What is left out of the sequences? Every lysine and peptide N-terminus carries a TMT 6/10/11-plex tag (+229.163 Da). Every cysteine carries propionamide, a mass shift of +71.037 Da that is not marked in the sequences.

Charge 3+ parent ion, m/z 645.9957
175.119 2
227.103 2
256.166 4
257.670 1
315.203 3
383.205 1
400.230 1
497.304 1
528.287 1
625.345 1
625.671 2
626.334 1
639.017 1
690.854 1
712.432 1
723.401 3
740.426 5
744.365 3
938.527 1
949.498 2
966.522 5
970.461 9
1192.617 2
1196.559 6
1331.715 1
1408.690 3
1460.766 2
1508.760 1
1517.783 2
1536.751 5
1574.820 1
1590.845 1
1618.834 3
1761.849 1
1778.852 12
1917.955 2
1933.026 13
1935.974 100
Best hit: AGRPEPEPESEQPAGR, fairly confident
Mods: only the fixed ones | Share of listed intensity explained: 75% | Bonds covered: 7 of 15 | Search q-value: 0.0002 | Protein's organism: Mus musculus | Measured neutral mass: 1934.965 Da | Residues the ladder does not order: A1-R3, P4-E5, P6-E7, P8-E9, S10-E11, P13-G15
Peaks accounted for: {"175.12": "y1", "400.23": "y4", "528.29": "y5", "744.37": "y7", "970.46": "y9", "1196.56": "y11", "257.67": "b3++", "740.43": "b5", "966.52": "b7", "1192.62": "b9", "1408.69": "b11", "1536.75": "b12", "1761.85": "b15", "383.21": "y4-NH3", "497.30": "b3-NH3", "723.40": "b5-NH3", "949.50": "b7-NH3", "712.43": "a5", "938.53": "a7", "1508.76": "a12", "1935.97": "p"}

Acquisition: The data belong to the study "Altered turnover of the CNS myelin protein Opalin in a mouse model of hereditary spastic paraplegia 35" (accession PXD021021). Sampled organism(s): Mus musculus. The enzyme used for digestion was trypsin. The spectra were recorded on LTQ Orbitrap Velos. The software merged each recognised isotope cluster into one peak at charge 1.